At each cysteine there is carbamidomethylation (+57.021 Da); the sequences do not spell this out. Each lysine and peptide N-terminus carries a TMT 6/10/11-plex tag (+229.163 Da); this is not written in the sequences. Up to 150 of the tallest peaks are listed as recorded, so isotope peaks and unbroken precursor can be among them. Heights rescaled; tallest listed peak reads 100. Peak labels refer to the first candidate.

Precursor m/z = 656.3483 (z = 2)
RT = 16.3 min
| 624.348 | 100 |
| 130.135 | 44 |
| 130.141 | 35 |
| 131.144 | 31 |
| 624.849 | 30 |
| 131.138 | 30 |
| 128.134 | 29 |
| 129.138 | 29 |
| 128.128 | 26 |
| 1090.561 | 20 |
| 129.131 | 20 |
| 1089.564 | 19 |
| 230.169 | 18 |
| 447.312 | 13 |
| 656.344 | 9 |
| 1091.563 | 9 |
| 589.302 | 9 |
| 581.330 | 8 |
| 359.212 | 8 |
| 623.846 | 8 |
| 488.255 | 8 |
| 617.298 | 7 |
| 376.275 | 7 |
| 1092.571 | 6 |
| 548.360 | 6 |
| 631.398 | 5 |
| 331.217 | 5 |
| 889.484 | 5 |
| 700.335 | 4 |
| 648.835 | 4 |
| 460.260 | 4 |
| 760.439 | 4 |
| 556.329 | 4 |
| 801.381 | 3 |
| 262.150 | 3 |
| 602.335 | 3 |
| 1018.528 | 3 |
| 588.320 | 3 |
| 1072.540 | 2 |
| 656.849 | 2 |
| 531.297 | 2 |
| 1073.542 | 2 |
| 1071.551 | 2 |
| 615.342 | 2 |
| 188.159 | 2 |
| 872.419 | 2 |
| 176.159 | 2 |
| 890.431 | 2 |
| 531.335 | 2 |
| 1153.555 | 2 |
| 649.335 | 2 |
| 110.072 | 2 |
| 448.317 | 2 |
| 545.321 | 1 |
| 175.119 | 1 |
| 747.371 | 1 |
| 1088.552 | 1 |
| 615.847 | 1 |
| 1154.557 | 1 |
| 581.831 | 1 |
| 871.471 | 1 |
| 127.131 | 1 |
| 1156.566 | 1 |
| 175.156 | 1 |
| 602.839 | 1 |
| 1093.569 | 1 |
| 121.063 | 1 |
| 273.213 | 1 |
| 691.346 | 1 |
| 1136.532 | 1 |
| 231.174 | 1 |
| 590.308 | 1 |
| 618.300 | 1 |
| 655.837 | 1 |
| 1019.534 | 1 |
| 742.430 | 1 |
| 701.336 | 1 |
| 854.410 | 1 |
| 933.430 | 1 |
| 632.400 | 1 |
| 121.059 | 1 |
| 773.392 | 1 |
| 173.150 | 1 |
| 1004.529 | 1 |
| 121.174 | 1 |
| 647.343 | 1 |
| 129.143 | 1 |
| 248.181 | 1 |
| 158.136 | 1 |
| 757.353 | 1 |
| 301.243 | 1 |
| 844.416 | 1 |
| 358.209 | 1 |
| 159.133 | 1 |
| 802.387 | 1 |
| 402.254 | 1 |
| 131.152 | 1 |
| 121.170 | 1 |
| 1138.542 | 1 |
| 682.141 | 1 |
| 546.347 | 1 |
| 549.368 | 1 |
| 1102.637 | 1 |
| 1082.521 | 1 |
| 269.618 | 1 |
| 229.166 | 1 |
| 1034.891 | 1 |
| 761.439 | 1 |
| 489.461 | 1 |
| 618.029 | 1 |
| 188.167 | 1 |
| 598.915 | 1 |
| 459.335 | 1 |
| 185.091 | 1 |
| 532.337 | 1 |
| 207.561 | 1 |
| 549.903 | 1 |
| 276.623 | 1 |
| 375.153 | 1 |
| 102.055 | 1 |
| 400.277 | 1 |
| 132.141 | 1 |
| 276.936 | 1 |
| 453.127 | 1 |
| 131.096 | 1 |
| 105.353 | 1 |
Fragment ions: y1 +K (376.28), y2 +A (447.31), y3 +T (548.36), b1 +E (359.21), b2 +E (488.26), b3 +E (617.30), y3-17 (531.34), y4-64 (631.40), y5-64 (760.44), y6-64 (889.48), b4-64 (700.34), b5-64 (801.38), b6-64 (872.42), a1 (331.22), a2 (460.26), a3 (589.30), parent-64^2+ (624.35), parent-18^2+ (647.34), parent^2+ (656.34), imm(E) (102.06), tag ion (230.17), reporter (127.13), reporter (128.13), reporter (128.13), reporter (129.13), reporter (129.14), reporter (129.14), reporter (130.14), reporter (130.14), reporter (131.14), reporter (131.14), reporter (131.15), reporter isotope (132.14), tag ion isotope (231.17), y2 isotope (448.32), y3-17 isotope (532.34), y3 isotope (549.37), a3 isotope (590.31), b3 isotope (618.30), parent-64^2+ isotope (624.85), y4-64 isotope (632.40), parent^2+ isotope (656.85), b4-64 isotope (701.34), y5-64 isotope (761.44), b5-64 isotope (802.39)
Peptide matches:
- EEEM[Oxidation]TAK [almost certain, 99%]
Modifications: oxidation on M4 | Calculated mass: 1310.6794 Da | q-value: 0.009 | From protein: Golgin subfamily A member 4 (GOLGA4, Q13439) | Species: Homo sapiens

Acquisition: Derived from Homo sapiens. Conditions of this sample: strain: A549; material: cells; time: 3 days after transfection; medium: DMEM with 10% fetal calf serum; mixed conditions: siControl and siKMT9alpha knock-down, 4 replicates each. Digestion was done with trypsin. These are HCD spectra acquired on Q Exactive.